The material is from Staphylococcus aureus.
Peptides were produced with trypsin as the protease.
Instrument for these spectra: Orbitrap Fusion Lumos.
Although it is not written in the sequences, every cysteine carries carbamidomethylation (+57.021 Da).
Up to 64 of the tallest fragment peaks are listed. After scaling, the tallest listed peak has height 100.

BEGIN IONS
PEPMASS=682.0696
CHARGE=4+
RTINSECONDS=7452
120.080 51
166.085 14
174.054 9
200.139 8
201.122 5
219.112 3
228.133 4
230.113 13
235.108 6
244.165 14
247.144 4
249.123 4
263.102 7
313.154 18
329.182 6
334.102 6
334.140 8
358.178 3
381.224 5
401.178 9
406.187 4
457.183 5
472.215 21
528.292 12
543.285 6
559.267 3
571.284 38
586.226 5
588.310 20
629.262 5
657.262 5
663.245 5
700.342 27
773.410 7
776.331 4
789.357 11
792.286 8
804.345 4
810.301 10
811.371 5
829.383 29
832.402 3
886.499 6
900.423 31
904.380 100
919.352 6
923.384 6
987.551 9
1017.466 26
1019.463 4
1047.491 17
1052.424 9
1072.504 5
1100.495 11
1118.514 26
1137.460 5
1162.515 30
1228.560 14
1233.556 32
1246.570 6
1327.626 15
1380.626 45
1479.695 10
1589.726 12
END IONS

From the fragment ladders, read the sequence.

The precursor's neutral mass is 2724.249 Da, given m/z 682.0696 and charge 4+.

For the y series, read from the C-terminus and start from water plus a proton (19.018):
y2 244.165: +225.147 = tentatively K + P, order unknown
y3 381.224: +137.059 = H
y4 528.292: +147.068 = F
y6 700.342: +172.050 = tentatively D + G, order unknown
y7 829.383: +129.041 = E
y8 900.423: +71.040 = A
y9 1047.491: +147.068 = F
y10 1162.515: +115.024 = D
y11 1233.556: +71.041 = A
y12 1380.626: +147.070 = F
y13 1479.695: +99.069 = V
What is left from the last y ion to MH+: 1245.56 = an unresolved gap

b ions: N-terminus first, starting mass one proton (1.007):
b? 401.178: +400.171 = an unresolved gap
b? 472.215: +71.037 = A
b? 571.284: +99.069 = V
b? 789.357: +218.073 = tentatively A + M(+15.99), or M + S, order unknown
b? 904.380: +115.023 = D
b? 1017.466: +113.086 = L/I
b? 1118.514: +101.048 = T
b? 1246.570: +128.056 = Q

Partial sequence: [gap 400.171]AV[gap 218.073]DLTQVFADFAE[gap 172.050]FH[gap 225.147]. Mass does not tell L from I, so L stands for either.

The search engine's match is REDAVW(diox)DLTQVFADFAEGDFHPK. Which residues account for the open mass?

The gap of 400.171 is RED, calculated 400.171.
The gap of 218.073 is W(diox), calculated 218.069.
The gap of 172.050 is GD, calculated 172.048.
The gap of 225.147 is PK, calculated 225.148.
Whole peptide: calculated 2724.246 Da, measured 2724.249.

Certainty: 90%
What each peak is: y(2)+ = 244.165, y(3)+ = 381.224, y(4)+ = 528.292, y(6)+ = 700.342, y(7)+ = 829.383, y(8)+ = 900.423, y(9)+ = 1047.491, y(10)+ = 1162.515, y(11)+ = 1233.556, y(12)+ = 1380.626, y(13)+ = 1479.695, b(3)+ = 401.178, b(4)+ = 472.215, b(5)+ = 571.284, b(6)+ = 789.357, b(7)+ = 904.380, b(8)+ = 1017.466, b(9)+ = 1118.514, b(10)+ = 1246.570, y(7)-H2O+ = 811.371, y(7)-H2O++ = 406.187, y(14)-H2O+ = 1589.726, b(9)-H2O+ = 1100.495, b(10)-H2O+ = 1228.560, b(11)-H2O+ = 1327.626, a(5)+ = 543.285, int QV-CO = 200.139, int FA = 219.112, int QV = 228.133, int TQ = 230.113, int DF-CO = 235.108, int VF = 247.144, int DF = 263.102, int TQV = 329.182, int W(diox)D = 334.102, int FAD = 334.140, int GDFH = 457.183, imm. F = 120.080